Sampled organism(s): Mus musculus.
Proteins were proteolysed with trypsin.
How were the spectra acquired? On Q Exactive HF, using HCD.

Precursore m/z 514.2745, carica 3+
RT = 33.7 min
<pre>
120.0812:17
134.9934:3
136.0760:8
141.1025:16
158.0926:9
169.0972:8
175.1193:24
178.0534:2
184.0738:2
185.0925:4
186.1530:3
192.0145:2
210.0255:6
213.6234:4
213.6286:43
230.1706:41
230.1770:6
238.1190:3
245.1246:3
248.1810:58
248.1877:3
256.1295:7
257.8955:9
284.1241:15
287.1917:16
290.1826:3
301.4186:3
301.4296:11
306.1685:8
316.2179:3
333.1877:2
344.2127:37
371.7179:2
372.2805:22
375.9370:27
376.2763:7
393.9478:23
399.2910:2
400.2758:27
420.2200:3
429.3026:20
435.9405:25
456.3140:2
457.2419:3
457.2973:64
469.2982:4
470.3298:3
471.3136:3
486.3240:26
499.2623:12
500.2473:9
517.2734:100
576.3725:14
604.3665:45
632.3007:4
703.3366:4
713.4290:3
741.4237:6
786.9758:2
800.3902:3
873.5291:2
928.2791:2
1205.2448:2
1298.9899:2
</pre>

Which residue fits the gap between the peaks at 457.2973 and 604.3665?
Subtraction gives 147.0692, which matches the residue mass of phenylalanine (F) (147.0684).

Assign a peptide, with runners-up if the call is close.
(tmt)-NLFHPADPSASR
P(correct): 0.99
Runners-up: -

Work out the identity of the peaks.
Imm-F (120.0812), PA-CO internal (141.1025), y1-NH3 (158.0926), PA internal (169.0972), y1 (175.1193), PS internal (185.0925), cleaved tag (230.1706), PSA-H2O internal (238.1190), y2-NH3 (245.1246), PSA internal (256.1295), PAD internal (284.1241), a1 (316.2179), y3 (333.1877), b1 (344.2127), y4 (420.2200), a2 (429.3026), b2 (457.2973), y5-H2O (499.2623), y5-NH3 (500.2473), y5 (517.2734), a3 (576.3725), b3 (604.3665), y6 (632.3007), y7 (703.3366), a4 (713.4290), b4 (741.4237), y8 (800.3902)

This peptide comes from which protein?
Membrane-associated phosphatidylinositol transfer protein 2 (Pitpnm2, Q6ZPQ6), residues 743 to 754.

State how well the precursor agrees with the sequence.
The theoretical m/z is 514.2738, which gives an error of +1.3 ppm.

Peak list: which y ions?
y1, y3, y4, y5, y6, y7 and y8.